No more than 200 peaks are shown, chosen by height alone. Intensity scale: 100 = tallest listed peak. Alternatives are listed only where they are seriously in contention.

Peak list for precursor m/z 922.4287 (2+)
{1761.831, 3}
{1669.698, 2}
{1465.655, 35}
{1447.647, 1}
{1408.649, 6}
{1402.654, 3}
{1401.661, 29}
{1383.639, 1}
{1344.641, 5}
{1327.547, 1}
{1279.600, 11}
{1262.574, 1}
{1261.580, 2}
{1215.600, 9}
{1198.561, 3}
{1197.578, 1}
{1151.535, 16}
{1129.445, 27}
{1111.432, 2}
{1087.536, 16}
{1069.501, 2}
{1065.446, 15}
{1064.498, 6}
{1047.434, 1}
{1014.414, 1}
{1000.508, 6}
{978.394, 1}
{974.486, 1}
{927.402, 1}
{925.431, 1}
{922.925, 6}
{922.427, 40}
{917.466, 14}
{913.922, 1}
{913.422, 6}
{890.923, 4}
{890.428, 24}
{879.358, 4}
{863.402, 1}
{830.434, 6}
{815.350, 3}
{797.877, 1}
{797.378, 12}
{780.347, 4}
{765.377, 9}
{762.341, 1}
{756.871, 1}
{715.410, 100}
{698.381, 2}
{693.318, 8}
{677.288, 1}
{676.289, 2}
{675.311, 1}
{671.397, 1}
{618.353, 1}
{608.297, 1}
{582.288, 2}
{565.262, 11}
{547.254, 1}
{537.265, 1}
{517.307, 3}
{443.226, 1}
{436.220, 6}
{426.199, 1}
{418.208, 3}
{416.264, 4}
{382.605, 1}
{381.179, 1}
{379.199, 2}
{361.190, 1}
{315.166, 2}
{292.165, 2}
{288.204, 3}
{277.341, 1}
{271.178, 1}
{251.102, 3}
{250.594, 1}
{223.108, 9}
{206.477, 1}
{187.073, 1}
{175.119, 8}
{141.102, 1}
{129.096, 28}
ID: SYKGEQSM[Oxidation]SDPTTQLR (secure, 99%)
Chemical formula: C75H122N22O30S; Monoisotopic mass: 1842.8418 Da; Precursor error: +0.6 ppm; Share of listed intensity explained: 89%; Bonds covered: 14 of 15; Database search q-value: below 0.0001; Protein match: Ubiquitin carboxyl-terminal hydrolase (SMACR_06800, A0A8S8ZPZ3); Residues: 139-154
Fragment annotation: 715.41 y6+, 922.43 parent++, 1465.66 y13+, 1401.66 y13-CH4SO+, 1129.45 b10+, 890.43 parent-CH4SO++, 1087.54 y10-CH4SO+, 1151.54 y10+, 1065.45 b10-CH4SO+, 917.47 y8+, 797.38 y14++, 1279.60 y11+, 565.26 b5+, 765.38 y14-CH4SO++, 223.11 a2+, 1215.60 y11-CH4SO+, 175.12 y1+, 693.32 b6+, 913.42 parent-H2O++, 436.22 b4+, 830.43 y7+, 922.93 parent++ iso1, 1064.50 y9+, 1000.51 y9-CH4SO+, 1408.65 y12+, 1344.64 y12-CH4SO+, 890.92 parent-CH4SO++ iso1, 780.35 b7+, 416.26 y3+, 288.20 y2+, 1402.65 y13-CH4SO+ iso1, 517.31 y4+, 418.21 b4-H2O+, 251.10 b2+, 379.20 b3+, 1111.43 b10-H2O+, 292.17 int(YK), 315.17 int(KGE), 676.29 b6-NH3+, 698.38 y6-NH3+, 1261.58 y11-H2O+, 1262.57 y11-H2O+ iso1, 913.92 parent-H2O++ iso1, 1327.55 b12+, 1014.41 b9+, 762.34 b7-H2O+, 797.88 y14++ iso1, 1447.65 y13-H2O+, 537.27 a5+, 618.35 y5+, 675.31 b6-H2O+, 443.23 int(KGEQ), 361.19 b3-H2O+, 547.25 b5-H2O+, 187.07 int(GE), 271.18 y2-NH3+, 677.29 b6-NH3+ iso1

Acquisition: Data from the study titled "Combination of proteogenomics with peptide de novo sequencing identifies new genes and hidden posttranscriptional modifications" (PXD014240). The sample analysed here came from Sordaria macrospora. Sample conditions: strain: R19027 (wild type); genotype: wild type; genome: PRJNA391581; material: mycelium; time: 7 days; medium: BMM liquid medium; method: trypsin digestion, pH 8. The protease used was trypsin.